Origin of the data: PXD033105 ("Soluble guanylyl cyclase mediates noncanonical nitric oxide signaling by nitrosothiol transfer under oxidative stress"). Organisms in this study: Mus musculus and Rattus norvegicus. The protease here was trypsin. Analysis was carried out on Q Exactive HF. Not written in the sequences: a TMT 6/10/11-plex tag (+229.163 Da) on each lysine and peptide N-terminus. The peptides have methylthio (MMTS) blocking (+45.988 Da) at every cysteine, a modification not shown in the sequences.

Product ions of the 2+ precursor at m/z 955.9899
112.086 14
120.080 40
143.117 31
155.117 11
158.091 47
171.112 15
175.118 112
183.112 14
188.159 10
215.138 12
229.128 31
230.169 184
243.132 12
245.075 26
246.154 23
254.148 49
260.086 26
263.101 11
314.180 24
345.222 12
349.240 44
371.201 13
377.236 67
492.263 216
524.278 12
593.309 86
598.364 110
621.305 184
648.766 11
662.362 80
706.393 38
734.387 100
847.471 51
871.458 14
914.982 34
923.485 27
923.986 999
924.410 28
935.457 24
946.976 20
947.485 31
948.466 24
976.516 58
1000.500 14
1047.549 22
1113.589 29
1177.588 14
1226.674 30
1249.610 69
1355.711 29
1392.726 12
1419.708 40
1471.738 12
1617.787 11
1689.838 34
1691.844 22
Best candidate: FDEILEASDGIM[Oxidation]VAR (99%)
Chemical formula: C80[13C]4H136N19[15N]O28S
Calculated mass: 1909.9658 Da
Error: -0.3 ppm
Matched intensity: 89%
Neutral mass: 1909.965 Da
Fragment assignments: 112.086 -> Imm-R-NH3, 120.080 -> Imm-F, 143.117 -> internal GI-CO, 158.091 -> y1-NH3, 171.112 -> internal GI, 175.118 -> y1, 215.138 -> internal EI-CO, 229.128 -> y2-NH3, 230.169 -> cleaved tag, 243.132 -> internal EI, 245.075 -> internal DE, 246.154 -> y2, 260.086 -> internal SDG, 345.222 -> y3, 349.240 -> a1, 377.236 -> b1, 492.263 -> b2, 593.309 -> a3, 598.364 -> y6-CH4SO, 621.305 -> b3, 662.362 -> y6, 706.393 -> a4, 734.387 -> b4, 847.471 -> b5, 871.458 -> y9-CH4SO, 923.986 -> precursor-CH4SO²⁺, 935.457 -> y9, 946.976 -> precursor-H2O²⁺, 947.485 -> precursor-H2O²⁺ iso1, 976.516 -> b6, 1000.500 -> y10-CH4SO, 1047.549 -> b7, 1113.589 -> y11-CH4SO, 1177.588 -> y11, 1226.674 -> y12-CH4SO, 1249.610 -> b9, 1355.711 -> y13-CH4SO, 1419.708 -> b11